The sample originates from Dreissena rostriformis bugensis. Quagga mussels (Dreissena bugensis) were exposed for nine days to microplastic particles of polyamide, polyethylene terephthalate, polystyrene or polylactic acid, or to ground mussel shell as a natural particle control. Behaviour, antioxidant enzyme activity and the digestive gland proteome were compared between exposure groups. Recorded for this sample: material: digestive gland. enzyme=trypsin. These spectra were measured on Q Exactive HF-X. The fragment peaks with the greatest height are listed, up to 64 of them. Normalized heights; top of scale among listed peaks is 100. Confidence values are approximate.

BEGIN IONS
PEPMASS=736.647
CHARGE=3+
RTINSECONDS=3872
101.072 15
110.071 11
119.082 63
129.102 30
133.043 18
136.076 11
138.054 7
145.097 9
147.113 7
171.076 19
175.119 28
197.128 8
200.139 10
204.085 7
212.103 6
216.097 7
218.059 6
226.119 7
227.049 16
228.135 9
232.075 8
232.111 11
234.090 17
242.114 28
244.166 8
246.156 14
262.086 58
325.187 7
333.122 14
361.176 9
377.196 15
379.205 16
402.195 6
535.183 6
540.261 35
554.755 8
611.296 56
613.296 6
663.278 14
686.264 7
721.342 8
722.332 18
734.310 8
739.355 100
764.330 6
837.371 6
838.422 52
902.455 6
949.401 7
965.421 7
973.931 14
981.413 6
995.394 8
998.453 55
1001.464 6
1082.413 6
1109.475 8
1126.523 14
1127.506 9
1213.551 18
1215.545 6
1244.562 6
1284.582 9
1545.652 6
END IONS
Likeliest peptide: TC[Carbamidomethyl]ASDKTC[Carbamidomethyl]ASQC[Carbamidomethyl]VQAYMAR
Match probability: 99%
Close rivals: none close
PTMs: carbamidomethylation on C2, carbamidomethylation on C8 and carbamidomethylation on C12; Elemental formula: C86H142N28O32S4; Theoretical neutral mass: 2206.9228 Da; Cleavages seen: 16 of 18; Order not shown by the fragments: T1-C2, S4-D5
Peak assignments: 101.072 = imm(Q), 133.043 = imm(C(cam)), 136.076 = imm(Y), 175.119 = y1, 200.139 = internal VQ-CO, 216.097 = internal SQ, 228.135 = internal VQ, 232.075 = internal C[Carbamidomethyl]A, 234.090 = a2, 246.156 = y2, 262.086 = b2, 333.122 = b3, 377.196 = y3, 402.195 = internal ASDK, 535.183 = b5, 540.261 = y4, 611.296 = y5, 663.278 = b6, 722.332 = y6-NH3, 739.355 = y6, 764.330 = b7, 837.371 = y14²⁺, 838.422 = y7, 965.421 = y17-NH3²⁺, 973.931 = y17²⁺, 995.394 = b9, 998.453 = y8, 1082.413 = b10, 1109.475 = y9-NH3, 1126.523 = y9, 1213.551 = y10, 1284.582 = y11, 1545.652 = y13